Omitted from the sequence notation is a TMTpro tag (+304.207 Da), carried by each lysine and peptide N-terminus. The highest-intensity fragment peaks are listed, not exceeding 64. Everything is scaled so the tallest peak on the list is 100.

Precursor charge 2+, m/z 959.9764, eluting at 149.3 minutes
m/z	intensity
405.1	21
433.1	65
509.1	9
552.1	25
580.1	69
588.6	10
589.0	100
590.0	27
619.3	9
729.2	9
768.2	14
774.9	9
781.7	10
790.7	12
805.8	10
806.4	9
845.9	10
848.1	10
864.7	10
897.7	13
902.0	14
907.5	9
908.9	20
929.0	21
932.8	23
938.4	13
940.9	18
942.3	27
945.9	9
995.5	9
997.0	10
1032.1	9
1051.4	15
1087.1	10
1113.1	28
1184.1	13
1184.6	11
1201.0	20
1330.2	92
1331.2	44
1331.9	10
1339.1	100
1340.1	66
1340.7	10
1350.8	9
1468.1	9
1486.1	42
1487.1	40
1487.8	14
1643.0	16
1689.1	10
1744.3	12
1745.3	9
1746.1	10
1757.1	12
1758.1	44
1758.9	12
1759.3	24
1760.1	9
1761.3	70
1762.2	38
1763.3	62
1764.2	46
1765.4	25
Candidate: QFPEFTFEPSETR, probability 0.90
Mods: only the fixed ones; Precursor mass error: -2.6 ppm; Share of listed intensity explained: 33%; Precursor neutral mass: 1917.938 Da; Residues whose order the peaks leave open: P3-E4, F5-E8, P9-R13
Annotated peaks: {"589.0": "y5+", "1113.1": "y9+", "1339.1": "y11+", "433.1": "b1+", "580.1": "b2+", "806.4": "b4+", "848.1": "y7-NH3+", "552.1": "a2+", "405.1": "y3+ or a1+", "590.0": "y5+ iso1", "1340.1": "y11+ iso1"}

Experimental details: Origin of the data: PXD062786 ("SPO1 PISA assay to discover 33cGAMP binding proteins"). The sample was obtained from Bacillus phage SPO1. The study asks which proteins in Bacillus phage SPO1-infected cell lysate bind the bacterial immune signal 3′3′-cGAMP, as part of discovering the anti-CBASS protein Acb4. Lysates were incubated with buffer, 3′3′-cGAMP or 3′3′-cGG, heated across a temperature gradient, and the soluble proteins were compared by TMT-multiplexed proteome integral solubility alteration (PISA) proteomics. Sample conditions: material: phage-infected cell lysate; extract: soluble protein after heat treatment (PISA); multiplexed conditions: buffer control, 3′3′-cGAMP 200 µM, 3′3′-cGG 200 µM; heat gradient 48–58 °C. Protein digestion was performed with trypsin. Spectra were recorded on Orbitrap Eclipse using CID fragmentation. Fragments were measured at unit resolution, so match them within 0.5 m/z.